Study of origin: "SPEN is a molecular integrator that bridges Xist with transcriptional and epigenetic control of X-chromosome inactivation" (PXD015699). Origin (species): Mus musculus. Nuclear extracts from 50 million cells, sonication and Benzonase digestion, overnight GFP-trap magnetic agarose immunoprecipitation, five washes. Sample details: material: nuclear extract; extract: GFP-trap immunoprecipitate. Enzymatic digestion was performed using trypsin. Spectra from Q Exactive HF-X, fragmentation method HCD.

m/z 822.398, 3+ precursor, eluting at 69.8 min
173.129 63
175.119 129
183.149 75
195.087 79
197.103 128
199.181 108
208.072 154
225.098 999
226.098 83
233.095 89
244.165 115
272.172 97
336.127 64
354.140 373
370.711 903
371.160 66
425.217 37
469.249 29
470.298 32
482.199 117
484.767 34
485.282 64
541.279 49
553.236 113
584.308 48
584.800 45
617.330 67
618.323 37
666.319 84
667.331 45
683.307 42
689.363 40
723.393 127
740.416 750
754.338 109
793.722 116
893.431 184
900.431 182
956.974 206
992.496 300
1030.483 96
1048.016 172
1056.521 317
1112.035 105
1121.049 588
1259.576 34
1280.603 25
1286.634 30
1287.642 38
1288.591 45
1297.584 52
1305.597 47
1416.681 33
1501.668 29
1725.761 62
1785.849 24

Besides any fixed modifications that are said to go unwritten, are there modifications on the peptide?
No, none to report.

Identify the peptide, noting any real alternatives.
SHEQALEEMLEAELDPSQRPR [99%]

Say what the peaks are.
175.119 y1+; 197.103 a2+; 225.098 b2+; 272.172 y2+; 336.127 b3-H2O+; 354.140 b3+; 370.711 y6++; 469.249 PSQR internal; 482.199 b4+; 484.767 y8++; 553.236 b5+; 666.319 b6+; 723.393 y6-NH3+; 740.416 y6+; 900.431 y15++; 956.974 y16++; 992.496 y17++; 1048.016 y18-NH3++; 1056.521 y18++; 1112.035 y19-H2O++; 1121.049 y19++; 1725.761 b15+

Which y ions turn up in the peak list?
y1, y2, y6, y8, y15, y16, y17, y18 and y19.